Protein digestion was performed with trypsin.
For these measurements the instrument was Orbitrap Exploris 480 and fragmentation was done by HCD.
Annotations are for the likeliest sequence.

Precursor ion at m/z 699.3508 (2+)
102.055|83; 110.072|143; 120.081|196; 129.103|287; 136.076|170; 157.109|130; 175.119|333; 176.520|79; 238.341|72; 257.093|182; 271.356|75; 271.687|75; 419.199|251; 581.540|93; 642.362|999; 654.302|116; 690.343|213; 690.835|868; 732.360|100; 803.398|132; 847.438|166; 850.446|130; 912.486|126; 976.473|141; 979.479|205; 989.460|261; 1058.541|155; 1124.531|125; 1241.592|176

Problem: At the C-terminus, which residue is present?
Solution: Arginine, R.

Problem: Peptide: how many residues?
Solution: 12 residues.

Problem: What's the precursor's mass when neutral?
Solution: From (m/z − 1.00728) × 2 we get 1396.687 Da.

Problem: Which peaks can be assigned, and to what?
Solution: 175.119: y1+ +R | 850.446: y8+ | 979.479: y9+ +E | 1241.592: y11+ +FD | 419.199: b3+ +RFD | 732.360: b6+ +EAL | 803.398: b7+ +A | 989.460: b9+ +GE | 157.109: y1-H2O+ | 690.343: p-H2O++ | 690.835: p-NH3++ | 102.055: imm(E) | 120.081: imm(F) | 136.076: imm(Y)

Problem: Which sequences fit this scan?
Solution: RFDEALAGEYAR
Chance of being right: 99%

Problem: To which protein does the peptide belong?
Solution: diguanylate cyclase (C3Y92_00810, A0A4P6HH99, Solidesulfovibrio carbinolicus), residues 386 to 397.

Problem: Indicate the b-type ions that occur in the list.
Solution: b3, b6, b7 and b9.

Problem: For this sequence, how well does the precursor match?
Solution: theoretical_mz=699.3440; error=+9.7 ppm.